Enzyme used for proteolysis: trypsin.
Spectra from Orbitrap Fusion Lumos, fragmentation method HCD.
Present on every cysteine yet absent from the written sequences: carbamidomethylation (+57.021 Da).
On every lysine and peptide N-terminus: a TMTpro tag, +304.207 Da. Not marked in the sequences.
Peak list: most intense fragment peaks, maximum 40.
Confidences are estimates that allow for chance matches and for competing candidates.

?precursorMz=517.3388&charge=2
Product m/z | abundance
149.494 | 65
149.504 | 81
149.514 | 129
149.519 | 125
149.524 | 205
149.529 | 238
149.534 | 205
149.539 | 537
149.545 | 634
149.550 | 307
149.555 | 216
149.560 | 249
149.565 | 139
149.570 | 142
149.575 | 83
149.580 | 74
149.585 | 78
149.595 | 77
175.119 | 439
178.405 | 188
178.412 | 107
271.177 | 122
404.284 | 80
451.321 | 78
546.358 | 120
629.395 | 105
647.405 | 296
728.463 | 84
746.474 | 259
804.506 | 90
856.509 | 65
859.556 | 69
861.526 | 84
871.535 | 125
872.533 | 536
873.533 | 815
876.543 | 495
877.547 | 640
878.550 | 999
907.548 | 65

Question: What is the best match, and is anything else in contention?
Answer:
1) GLATVIR [high, 95%]

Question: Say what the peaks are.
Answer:
* 175.119 = y1
* 647.405 = b4
* 746.474 = b5
* 271.177 = y2-NH3
* 546.358 = b3
* 629.395 = b4-H2O
* 728.463 = b5-H2O
* 859.556 = b6

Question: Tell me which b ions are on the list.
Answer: b3, b4, b5 and b6.

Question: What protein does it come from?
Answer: Staphylococcal nuclease domain-containing protein 1 (SND1, Q7KZF4), residues 458 to 464.

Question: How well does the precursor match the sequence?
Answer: That is an error of +1.4 ppm, since the calculated m/z is 517.3381.

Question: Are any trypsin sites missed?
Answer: It has none.